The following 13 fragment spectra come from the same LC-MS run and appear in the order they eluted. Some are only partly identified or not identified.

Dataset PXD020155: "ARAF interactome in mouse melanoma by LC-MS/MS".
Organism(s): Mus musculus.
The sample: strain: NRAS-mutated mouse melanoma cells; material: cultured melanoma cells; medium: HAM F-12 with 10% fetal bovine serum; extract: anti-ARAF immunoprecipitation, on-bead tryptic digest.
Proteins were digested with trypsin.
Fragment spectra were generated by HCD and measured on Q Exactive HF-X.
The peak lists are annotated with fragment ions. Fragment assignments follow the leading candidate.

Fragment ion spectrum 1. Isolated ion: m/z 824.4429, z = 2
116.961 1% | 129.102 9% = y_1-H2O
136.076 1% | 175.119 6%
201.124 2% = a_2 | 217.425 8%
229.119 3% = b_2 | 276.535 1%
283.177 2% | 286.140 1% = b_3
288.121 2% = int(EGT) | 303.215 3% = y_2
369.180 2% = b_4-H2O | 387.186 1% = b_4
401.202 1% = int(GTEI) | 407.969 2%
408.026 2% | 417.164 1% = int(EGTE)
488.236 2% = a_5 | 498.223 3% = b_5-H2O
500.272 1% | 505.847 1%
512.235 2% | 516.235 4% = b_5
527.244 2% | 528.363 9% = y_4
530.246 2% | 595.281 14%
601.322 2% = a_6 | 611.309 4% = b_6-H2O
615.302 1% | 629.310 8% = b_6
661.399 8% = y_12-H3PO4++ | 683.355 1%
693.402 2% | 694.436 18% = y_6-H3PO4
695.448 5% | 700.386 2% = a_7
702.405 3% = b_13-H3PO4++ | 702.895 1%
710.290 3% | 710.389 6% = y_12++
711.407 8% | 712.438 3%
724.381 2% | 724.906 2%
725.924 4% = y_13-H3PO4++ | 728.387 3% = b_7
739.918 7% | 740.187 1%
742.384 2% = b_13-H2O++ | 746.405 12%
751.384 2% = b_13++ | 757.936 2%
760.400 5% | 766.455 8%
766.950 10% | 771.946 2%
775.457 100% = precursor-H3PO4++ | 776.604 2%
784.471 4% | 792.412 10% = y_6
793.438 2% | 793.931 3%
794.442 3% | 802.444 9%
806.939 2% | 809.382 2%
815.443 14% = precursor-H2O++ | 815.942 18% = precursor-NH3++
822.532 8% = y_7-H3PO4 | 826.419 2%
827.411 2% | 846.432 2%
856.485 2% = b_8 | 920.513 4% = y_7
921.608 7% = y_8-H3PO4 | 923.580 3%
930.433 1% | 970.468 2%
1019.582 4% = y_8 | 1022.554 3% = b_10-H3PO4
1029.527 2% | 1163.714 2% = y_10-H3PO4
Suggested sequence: VEGTEIVKPS(ph)PKRK (confidence 99%)
Protein match: E3 ubiquitin-protein ligase RBBP6 (Rbbp6, P97868) | Location: 1170-1183 | Species: Mus musculus | Residues whose order the peaks leave open: V1-E2, P9-S10, P11-K12

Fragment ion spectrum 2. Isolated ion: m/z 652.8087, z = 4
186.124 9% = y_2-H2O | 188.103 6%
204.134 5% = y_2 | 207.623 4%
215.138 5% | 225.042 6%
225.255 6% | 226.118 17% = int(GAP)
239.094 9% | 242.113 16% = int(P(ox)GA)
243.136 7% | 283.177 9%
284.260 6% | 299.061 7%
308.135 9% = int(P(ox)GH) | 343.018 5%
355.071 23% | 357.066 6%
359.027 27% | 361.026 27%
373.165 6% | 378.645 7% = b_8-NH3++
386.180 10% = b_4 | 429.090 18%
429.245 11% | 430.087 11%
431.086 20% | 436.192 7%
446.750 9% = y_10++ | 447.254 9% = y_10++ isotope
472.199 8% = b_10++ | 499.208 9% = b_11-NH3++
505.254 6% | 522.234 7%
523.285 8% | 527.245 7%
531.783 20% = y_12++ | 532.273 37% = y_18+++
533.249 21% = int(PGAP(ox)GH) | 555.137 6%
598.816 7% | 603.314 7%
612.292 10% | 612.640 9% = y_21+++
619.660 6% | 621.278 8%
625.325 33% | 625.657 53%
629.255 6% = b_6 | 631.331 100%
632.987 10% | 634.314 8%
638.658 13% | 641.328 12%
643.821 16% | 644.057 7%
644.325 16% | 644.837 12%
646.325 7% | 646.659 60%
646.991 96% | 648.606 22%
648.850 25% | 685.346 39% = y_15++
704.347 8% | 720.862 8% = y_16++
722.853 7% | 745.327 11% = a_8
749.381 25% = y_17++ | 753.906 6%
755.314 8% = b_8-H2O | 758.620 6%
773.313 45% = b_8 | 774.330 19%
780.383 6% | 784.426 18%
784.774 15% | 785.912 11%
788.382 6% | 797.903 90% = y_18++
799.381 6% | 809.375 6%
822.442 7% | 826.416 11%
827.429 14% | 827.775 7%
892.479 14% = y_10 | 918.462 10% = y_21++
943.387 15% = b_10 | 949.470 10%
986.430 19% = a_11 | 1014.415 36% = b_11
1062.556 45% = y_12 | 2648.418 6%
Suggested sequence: GDRGENGSP(ox)GAPGAP(ox)GHP(ox)GPPGPVGPSGK (confidence 35%)

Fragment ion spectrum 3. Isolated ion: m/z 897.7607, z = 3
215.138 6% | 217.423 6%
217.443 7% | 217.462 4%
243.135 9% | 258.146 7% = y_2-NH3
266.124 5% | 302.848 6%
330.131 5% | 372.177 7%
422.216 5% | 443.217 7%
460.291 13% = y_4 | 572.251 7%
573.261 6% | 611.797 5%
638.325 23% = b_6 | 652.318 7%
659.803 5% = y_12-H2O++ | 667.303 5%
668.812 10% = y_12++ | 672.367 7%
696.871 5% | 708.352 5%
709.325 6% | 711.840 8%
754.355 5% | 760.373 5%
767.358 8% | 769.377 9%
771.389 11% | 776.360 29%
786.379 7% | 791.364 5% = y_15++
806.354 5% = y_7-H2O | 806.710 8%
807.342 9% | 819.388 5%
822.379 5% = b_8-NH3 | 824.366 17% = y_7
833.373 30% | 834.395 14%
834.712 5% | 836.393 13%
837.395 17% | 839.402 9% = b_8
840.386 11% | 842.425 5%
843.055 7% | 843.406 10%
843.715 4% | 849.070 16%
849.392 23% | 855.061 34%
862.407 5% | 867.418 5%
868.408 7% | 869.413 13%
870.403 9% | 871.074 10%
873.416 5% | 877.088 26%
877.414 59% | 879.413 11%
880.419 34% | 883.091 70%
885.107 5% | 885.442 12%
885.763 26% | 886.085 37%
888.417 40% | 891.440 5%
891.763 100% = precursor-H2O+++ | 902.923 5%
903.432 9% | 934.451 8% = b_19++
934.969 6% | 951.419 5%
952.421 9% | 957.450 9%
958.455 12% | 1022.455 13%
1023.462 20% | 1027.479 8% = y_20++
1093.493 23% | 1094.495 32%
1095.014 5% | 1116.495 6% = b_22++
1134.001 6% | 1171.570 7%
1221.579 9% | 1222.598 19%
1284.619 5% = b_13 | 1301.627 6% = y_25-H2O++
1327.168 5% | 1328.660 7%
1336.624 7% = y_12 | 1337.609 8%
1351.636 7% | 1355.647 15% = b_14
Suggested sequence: ATPRPDSNSLASSAPATKDNPDGKQK with a calcium ion in place of two protons (+37.947 Da) (unlocalised) (confidence 40%)

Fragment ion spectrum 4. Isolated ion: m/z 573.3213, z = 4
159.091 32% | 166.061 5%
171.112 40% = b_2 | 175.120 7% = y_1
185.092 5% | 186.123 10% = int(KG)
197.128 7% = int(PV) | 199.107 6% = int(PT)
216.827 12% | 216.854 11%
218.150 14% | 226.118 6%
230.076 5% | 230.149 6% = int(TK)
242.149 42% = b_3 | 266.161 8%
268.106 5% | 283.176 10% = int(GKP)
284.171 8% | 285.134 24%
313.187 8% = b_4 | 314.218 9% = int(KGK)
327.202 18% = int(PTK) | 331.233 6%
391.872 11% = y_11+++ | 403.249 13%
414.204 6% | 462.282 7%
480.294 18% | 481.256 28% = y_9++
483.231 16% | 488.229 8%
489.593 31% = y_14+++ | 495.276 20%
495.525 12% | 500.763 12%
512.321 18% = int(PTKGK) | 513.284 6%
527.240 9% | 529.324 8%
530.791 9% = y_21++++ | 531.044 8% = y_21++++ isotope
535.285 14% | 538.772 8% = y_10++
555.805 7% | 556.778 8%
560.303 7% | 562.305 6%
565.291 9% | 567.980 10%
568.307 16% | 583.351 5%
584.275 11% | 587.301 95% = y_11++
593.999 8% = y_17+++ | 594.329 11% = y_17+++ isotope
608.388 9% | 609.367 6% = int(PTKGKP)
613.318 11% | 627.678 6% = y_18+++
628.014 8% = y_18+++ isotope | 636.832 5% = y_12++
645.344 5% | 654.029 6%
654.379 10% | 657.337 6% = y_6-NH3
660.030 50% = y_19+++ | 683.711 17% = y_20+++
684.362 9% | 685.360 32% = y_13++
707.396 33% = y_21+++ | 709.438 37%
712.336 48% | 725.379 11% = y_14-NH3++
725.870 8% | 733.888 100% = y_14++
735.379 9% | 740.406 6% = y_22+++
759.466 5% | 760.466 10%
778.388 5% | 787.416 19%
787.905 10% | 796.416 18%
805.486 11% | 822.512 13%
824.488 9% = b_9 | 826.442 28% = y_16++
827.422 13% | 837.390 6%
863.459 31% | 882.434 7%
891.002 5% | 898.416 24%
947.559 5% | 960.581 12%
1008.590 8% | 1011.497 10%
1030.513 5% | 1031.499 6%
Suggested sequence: AVAAPTKGKPPVPN(deam)STVSARGQR (confidence 95%)
Protein match: Treacle protein (Tcof1, O08784) | Location: 708-730 | Species: Mus musculus | Residues whose order the peaks leave open: G8-K9, S15-Q22

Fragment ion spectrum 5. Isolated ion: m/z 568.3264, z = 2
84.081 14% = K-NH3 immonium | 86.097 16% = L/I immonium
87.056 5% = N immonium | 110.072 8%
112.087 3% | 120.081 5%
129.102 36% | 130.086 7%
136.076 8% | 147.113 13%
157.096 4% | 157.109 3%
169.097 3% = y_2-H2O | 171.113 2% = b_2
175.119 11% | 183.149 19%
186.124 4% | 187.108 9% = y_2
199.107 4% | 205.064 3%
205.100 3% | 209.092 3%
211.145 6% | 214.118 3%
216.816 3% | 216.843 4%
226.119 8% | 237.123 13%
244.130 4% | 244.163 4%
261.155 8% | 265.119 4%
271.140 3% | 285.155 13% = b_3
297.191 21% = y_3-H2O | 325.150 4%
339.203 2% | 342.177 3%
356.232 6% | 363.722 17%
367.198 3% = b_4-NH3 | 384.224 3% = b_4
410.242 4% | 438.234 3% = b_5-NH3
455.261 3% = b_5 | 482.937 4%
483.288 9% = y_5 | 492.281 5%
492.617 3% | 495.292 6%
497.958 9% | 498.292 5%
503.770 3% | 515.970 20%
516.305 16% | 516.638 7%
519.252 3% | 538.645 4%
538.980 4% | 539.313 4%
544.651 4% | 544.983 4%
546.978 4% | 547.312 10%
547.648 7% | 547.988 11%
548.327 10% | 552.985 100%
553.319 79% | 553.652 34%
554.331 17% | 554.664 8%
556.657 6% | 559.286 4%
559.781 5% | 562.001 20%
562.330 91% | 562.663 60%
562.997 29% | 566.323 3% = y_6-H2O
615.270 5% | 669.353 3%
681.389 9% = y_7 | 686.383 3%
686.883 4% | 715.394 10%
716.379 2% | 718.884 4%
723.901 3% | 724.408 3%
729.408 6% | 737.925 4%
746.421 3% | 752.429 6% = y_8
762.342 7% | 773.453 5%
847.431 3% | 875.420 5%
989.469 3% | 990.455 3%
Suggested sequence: LGNVAPTPAKPA (confidence 70%)

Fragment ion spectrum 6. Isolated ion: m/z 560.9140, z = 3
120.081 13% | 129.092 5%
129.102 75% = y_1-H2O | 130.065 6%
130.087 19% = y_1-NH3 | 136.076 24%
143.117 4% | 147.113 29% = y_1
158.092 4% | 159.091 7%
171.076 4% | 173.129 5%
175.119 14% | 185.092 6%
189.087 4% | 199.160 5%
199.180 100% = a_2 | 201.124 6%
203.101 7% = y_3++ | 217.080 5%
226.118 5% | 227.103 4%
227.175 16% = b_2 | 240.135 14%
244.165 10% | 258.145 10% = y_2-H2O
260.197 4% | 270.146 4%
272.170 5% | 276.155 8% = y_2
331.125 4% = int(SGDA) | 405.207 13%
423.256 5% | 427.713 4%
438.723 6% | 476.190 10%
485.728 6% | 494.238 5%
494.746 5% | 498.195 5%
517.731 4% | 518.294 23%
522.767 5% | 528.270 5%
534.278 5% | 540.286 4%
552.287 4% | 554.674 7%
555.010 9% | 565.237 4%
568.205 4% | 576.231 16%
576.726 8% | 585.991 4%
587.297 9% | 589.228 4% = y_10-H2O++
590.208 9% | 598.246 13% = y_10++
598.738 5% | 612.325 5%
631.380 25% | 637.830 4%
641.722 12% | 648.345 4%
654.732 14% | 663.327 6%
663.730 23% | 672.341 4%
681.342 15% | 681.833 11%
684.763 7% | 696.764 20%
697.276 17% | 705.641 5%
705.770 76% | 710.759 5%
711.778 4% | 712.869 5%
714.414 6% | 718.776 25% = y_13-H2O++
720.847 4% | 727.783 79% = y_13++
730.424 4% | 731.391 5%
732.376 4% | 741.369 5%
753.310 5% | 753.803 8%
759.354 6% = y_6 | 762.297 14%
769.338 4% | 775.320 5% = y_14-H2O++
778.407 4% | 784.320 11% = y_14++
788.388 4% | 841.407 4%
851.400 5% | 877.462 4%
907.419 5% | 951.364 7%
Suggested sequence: LISGDAEPTPEQEEK + a calcium ion in place of two protons (+37.947 Da) (site open) (confidence 90%)
Protein match: E3 ubiquitin-protein ligase MYCBP2 (Mycbp2, Q7TPH6) | Location: 3984-3998 | Species: Mus musculus

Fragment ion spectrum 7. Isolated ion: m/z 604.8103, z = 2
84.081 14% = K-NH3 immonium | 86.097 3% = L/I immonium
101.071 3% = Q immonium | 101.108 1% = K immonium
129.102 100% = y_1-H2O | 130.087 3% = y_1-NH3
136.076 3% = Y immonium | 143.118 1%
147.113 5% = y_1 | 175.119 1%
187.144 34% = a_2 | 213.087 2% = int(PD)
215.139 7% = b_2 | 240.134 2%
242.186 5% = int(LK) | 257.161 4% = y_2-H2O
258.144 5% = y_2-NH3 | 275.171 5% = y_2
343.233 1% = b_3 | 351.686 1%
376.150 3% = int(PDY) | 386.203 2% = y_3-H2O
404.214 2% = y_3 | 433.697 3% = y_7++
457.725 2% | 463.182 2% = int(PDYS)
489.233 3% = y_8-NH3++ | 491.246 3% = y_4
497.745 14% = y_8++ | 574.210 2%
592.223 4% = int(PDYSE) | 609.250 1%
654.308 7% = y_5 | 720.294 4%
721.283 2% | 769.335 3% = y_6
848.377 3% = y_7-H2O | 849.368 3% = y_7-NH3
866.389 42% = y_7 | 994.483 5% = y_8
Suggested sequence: TLKPDYSEQK (confidence 99%)
Protein match: FMR1-interacting protein NUFIP2 (Nufip2, Q5F2E7) | Location: 260-269 | Species: Mus musculus | Residues whose order the peaks leave open: T1-L2

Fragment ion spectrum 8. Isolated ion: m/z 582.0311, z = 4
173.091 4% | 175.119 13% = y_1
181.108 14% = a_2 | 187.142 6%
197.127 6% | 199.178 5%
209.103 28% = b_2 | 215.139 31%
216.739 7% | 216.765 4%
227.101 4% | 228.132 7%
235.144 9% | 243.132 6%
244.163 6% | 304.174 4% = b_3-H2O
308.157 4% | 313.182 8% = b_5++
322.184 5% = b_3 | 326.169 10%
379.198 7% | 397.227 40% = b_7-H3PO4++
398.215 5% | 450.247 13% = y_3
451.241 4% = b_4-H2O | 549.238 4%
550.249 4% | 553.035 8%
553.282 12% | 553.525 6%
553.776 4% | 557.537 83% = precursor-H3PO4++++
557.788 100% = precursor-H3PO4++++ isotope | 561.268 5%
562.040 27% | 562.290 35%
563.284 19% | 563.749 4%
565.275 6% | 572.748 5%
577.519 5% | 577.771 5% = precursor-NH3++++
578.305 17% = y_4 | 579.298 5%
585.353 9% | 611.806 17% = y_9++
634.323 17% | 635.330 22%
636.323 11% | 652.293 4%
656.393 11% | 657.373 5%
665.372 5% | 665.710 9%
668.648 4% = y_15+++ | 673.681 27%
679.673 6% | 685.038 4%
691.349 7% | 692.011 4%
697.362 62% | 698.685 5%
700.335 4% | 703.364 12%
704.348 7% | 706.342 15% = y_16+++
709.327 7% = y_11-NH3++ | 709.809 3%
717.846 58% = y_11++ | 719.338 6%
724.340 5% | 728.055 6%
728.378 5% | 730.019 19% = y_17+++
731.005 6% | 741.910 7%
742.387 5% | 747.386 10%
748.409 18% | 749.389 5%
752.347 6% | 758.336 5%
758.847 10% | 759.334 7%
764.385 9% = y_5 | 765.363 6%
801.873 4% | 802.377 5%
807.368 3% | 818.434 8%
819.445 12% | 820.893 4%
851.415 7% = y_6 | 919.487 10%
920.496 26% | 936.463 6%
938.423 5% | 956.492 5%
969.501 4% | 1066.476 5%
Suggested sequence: HAIFRVS(ph)PDRQSSWQFQR (confidence 98%)
Protein match: Filamin A-interacting protein 1-like (Filip1l, Q6P6L0) | Location: 1027-1044 | Species: Mus musculus | Residues whose order the peaks leave open: F4-R5, V6-S7, P8-D9, R10-S12, F16-Q17

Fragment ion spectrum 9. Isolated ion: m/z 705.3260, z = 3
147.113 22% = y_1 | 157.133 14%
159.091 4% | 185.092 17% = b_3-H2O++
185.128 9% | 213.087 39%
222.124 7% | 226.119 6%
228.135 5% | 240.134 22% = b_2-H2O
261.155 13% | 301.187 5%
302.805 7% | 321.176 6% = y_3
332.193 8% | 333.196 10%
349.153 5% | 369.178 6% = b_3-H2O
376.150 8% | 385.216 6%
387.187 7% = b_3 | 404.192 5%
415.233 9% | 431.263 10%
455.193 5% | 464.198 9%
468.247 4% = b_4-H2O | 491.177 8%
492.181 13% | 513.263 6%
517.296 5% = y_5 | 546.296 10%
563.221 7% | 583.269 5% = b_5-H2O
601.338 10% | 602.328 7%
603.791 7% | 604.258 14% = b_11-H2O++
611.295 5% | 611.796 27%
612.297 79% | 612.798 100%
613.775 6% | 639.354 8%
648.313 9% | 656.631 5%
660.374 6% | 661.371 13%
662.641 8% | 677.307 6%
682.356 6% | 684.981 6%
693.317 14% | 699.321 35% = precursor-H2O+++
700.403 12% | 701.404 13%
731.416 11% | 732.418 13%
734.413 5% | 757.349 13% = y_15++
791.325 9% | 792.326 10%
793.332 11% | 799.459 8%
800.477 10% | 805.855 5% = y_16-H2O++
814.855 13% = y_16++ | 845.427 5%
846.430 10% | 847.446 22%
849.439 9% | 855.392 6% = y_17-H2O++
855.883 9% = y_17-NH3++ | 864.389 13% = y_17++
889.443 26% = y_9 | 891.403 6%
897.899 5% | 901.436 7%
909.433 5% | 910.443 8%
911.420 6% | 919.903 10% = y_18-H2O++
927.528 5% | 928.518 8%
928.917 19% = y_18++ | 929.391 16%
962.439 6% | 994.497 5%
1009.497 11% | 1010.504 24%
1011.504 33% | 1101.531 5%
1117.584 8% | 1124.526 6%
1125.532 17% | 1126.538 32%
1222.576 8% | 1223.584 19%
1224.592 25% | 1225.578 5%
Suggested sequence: EKEVDGLLTSDPMGSPVSSK with a calcium ion in place of two protons (+37.947 Da); the site is not settled (confidence 40%)

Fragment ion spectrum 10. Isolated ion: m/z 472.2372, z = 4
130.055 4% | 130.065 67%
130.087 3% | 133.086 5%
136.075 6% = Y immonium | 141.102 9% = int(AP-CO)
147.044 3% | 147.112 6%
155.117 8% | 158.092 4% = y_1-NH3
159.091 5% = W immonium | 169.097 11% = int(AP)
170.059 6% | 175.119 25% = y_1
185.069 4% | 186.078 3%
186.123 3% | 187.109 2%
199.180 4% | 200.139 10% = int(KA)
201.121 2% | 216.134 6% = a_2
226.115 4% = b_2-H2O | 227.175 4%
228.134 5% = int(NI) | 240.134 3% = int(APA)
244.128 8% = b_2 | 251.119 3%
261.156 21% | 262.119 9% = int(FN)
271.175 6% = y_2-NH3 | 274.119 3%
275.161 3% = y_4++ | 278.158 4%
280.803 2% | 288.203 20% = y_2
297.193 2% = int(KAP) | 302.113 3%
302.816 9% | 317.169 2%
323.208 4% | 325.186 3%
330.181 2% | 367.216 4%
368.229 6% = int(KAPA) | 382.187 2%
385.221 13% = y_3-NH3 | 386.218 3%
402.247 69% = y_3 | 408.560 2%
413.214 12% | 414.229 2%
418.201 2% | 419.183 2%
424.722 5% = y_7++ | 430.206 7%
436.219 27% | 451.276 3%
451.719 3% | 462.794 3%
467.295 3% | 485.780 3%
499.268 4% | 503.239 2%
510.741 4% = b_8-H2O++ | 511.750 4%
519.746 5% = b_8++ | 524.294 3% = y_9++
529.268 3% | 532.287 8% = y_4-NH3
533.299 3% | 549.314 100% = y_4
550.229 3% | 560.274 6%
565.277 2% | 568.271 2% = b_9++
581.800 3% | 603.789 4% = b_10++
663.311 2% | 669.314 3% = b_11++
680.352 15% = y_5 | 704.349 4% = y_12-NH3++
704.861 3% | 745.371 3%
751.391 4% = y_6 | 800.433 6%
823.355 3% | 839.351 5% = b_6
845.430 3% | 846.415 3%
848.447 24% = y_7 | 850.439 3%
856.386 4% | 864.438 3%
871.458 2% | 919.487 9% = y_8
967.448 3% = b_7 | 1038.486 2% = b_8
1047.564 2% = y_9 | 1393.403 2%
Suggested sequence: KDW(diox)YDVKAPAMFNIR (confidence 50%)

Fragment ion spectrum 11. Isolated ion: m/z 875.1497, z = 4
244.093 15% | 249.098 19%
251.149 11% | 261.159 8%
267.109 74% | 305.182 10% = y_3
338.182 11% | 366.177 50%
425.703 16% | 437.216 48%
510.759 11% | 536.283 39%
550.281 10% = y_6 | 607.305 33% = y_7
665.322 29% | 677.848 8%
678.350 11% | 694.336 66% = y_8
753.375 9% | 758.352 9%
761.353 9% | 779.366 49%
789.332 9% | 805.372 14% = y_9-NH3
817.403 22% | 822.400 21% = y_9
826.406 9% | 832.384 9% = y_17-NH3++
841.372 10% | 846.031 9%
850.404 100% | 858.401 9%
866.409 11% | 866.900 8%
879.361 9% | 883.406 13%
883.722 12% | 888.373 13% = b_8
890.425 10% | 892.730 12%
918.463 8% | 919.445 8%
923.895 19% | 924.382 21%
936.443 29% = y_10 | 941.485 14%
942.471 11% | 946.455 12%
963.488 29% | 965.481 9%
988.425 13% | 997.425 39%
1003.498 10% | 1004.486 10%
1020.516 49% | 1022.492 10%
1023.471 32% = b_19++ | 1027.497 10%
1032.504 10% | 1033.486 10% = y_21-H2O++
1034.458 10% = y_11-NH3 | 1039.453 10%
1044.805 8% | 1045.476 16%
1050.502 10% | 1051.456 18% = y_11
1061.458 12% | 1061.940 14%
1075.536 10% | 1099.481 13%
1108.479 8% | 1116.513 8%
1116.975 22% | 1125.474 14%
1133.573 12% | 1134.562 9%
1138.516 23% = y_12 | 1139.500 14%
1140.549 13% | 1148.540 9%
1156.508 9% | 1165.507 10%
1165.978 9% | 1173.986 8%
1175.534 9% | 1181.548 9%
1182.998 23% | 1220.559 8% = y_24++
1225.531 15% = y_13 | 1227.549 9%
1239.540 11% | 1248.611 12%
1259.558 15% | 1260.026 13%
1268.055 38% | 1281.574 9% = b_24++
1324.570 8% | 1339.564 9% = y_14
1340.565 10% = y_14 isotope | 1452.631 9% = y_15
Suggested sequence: S(ph)HVAVENALGLDQQFAGLDLNSSDNQSGGSTASK (confidence 85%)
Protein match: ATP-dependent RNA helicase DDX3X (Ddx3x, Q62167) | Location: 2-35 | Species: Mus musculus | Residues whose order the peaks leave open: S1-A8, L9-G10, L11-D19, G29-T31, A32-K34

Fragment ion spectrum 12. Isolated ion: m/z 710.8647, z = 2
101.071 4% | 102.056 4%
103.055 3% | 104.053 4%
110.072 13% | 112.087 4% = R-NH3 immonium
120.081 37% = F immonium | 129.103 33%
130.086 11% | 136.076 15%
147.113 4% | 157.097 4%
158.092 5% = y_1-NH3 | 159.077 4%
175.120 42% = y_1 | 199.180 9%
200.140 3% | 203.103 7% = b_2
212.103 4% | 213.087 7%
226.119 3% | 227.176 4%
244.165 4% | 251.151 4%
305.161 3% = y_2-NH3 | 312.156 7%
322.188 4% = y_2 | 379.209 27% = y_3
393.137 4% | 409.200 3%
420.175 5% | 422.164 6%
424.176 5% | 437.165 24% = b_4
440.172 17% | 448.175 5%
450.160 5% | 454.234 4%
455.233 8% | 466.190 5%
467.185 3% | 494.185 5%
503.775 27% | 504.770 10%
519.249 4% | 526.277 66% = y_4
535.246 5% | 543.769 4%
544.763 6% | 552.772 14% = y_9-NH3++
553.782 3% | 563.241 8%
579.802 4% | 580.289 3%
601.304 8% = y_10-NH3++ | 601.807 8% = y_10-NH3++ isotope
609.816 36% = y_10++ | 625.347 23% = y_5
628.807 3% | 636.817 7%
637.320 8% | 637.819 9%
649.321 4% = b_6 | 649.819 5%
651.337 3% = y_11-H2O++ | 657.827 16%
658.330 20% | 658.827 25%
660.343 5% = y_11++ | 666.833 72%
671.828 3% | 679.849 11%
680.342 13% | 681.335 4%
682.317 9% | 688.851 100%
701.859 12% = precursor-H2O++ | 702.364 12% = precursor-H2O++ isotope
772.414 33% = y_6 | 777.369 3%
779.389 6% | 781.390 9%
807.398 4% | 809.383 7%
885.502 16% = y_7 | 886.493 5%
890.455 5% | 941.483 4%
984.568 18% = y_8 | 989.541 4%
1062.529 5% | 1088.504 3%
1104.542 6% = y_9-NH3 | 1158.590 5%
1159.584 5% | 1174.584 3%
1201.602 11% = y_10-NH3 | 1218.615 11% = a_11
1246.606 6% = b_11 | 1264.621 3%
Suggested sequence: TTPDVIFVFGFR and a sodium ion in place of a proton (+21.982 Da), position not fixed by the fragments (confidence 90%)
Protein match: Small ribosomal subunit protein eS24 (Rps24, P62849) | Location: 50-61 | Species: Mus musculus

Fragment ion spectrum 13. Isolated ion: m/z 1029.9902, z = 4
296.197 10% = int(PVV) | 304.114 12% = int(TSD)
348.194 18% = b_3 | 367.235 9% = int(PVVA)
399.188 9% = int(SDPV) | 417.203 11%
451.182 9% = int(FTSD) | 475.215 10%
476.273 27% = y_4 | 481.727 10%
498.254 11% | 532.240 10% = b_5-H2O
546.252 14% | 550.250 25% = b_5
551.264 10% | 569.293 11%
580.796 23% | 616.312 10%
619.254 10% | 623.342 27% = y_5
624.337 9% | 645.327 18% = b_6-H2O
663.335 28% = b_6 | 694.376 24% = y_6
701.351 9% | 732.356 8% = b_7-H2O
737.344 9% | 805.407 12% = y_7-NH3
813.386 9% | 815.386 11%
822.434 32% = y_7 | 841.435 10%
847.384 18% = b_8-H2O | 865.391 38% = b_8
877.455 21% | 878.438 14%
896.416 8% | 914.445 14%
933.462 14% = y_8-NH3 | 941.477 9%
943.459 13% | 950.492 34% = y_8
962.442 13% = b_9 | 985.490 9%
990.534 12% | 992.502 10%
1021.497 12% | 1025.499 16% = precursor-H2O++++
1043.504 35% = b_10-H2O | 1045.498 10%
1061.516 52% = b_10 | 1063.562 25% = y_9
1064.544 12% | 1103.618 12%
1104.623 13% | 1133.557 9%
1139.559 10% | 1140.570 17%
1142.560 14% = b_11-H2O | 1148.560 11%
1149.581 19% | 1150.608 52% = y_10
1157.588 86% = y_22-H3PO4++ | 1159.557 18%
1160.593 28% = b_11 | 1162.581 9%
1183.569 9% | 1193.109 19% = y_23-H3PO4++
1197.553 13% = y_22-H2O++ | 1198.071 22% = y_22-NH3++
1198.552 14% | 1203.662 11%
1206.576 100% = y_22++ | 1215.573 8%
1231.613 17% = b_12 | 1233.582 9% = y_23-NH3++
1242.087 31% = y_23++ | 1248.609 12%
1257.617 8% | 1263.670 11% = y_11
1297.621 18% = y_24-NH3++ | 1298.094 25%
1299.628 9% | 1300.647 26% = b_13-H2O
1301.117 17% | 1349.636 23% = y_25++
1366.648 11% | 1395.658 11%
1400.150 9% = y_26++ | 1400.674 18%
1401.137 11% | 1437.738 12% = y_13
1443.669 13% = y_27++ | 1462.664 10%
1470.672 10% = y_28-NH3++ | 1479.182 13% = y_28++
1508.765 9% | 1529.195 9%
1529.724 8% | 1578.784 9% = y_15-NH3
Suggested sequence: VFTSDISDPVVASTSQAPGMNLS(ph)HSASSLSLQQAFSELK (confidence 40%); else VFTSDISDPVVASTSQAPGMNLSHS(ph)ASSLSLQQAFSELK (confidence 35%); else VFTSDISDPVVASTSQAPGMNLSHSAS(ph)SLSLQQAFSELK (confidence 10%); else VFTSDISDPVVASTSQAPGMNLSHSASS(ph)LSLQQAFSELK (confidence 5%)
Protein match: Serine/threonine-protein kinase WNK1 (Wnk1, P83741) | Location: 1268-1306 | Species: Mus musculus